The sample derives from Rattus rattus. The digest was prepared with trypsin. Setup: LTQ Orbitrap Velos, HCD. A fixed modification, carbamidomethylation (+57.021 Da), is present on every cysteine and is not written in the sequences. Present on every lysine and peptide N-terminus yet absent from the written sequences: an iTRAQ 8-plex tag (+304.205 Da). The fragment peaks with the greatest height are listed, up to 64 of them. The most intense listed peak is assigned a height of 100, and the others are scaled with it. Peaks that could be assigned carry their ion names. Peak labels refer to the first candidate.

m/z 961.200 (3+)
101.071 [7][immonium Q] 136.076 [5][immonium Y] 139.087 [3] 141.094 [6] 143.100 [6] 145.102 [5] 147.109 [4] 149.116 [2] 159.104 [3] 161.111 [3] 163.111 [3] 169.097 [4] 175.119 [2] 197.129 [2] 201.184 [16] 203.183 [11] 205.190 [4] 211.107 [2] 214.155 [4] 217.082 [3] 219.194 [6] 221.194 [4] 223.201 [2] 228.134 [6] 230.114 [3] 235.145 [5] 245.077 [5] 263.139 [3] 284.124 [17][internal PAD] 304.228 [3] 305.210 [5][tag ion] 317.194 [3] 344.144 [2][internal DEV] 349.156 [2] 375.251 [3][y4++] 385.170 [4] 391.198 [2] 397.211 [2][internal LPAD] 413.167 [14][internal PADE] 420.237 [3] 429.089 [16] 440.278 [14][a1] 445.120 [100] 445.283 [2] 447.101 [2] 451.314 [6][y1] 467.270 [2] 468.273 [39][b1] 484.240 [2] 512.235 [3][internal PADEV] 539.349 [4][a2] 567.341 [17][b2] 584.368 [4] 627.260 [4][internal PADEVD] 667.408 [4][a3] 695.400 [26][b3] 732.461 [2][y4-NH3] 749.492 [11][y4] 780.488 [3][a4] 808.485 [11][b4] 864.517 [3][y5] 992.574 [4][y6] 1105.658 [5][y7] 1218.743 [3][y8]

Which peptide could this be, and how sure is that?
1. YVQLPADEVDTQLLQDAARK	very high

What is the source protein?
U6 snRNA-associated Sm-like protein LSm2 (Lsm2, A6KTP7, Rattus norvegicus), residues 105 to 124.

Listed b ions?
b1, b2, b3 and b4.

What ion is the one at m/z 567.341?
m/z 567.341 is b2: the first 2 residues (YV), charge 1+.

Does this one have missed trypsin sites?
1, located after R19.